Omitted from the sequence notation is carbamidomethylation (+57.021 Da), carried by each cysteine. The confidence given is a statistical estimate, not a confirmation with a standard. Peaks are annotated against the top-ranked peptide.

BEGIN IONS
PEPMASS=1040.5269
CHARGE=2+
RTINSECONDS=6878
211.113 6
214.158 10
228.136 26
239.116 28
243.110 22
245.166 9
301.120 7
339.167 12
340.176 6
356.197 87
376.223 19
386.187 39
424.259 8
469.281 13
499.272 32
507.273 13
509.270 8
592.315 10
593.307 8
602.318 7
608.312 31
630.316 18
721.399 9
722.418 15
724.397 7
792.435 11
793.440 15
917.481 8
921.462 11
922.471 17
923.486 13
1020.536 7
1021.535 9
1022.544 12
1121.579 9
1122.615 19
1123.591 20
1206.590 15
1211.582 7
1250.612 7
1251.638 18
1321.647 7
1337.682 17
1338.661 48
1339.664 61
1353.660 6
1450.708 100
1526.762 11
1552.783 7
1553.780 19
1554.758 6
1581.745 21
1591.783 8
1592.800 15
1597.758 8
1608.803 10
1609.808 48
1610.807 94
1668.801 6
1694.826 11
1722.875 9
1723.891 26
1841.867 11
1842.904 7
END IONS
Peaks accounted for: 1450.708 y12, 386.187 b3, 499.272 b4, 239.116 b2, 1581.745 y13, 630.316 b5, 1206.590 y10, 1694.826 y14, 921.462 y15++, 1353.660 y11
Peptide candidates: {"THFLMPFPVNYVGECIR": 0.90}
Elemental formula: C96H142N24O24S2 | Calculated mass: 2079.0070 Da | Backbone bonds with an ion: 6 of 16 | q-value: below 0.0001 | From protein: Presequence protease, mitochondrial (PITRM1, Q5JRX3) | Residues: 855-871 | Precursor neutral mass: 2079.039 Da | Order not fixed by the main ion series: T1-H2, P8-R17

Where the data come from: The sample was prepared from Homo sapiens. Peptides were generated by digestion with trypsin. These are HCD spectra acquired on Q Exactive.